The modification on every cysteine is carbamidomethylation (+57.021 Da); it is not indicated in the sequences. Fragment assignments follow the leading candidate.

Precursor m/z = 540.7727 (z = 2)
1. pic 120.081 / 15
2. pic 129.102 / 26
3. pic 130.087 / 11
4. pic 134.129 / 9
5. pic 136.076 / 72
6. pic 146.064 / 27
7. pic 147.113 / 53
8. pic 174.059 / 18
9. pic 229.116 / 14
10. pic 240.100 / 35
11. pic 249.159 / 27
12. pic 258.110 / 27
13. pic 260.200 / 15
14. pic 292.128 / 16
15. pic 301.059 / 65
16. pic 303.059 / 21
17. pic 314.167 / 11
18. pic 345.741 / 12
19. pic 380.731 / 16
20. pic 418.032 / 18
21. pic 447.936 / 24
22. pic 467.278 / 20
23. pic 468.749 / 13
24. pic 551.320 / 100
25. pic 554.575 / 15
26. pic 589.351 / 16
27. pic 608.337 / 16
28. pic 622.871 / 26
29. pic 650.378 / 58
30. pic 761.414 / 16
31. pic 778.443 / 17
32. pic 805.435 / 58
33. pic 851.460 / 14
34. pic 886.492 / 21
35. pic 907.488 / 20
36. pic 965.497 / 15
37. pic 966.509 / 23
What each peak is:
  147.113 y1
  260.200 y2
  551.320 y4
  778.443 y6
  907.488 y7
  174.059 b1
  129.102 y1-H2O
  130.087 y1-NH3
  761.414 y6-NH3
  146.064 a1
  240.100 internal EQ-H2O
  258.110 internal EQ
  292.128 internal YQ
  136.076 Imm-Y
Assignment: (ac)-MEQVYQLK
Confidence in the match: high
Mods: acetylation on the N-terminus; Precursor error: -1.2 ppm; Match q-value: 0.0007; Protein: Stress-induced-phosphoprotein 1 (LOC113497453, A0A7E5VWU5); Protein positions: 1-8; Observed mass: 1079.531 Da; Stretches of unproven order: Q3-V4, Y5-Q6

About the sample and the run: The study covers Spodoptera frugiperda and Trichoplusia ni. The sample: strain: High Five; material: cells; extract: tryptic peptides, high pH reversed-phase prefractionated; method: MaxQuant Andromeda peak list, HCD FTMS. Digestion enzyme: trypsin. Multiply charged fragments may be listed at their singly charged m/z, since the data were charge-deconvoluted.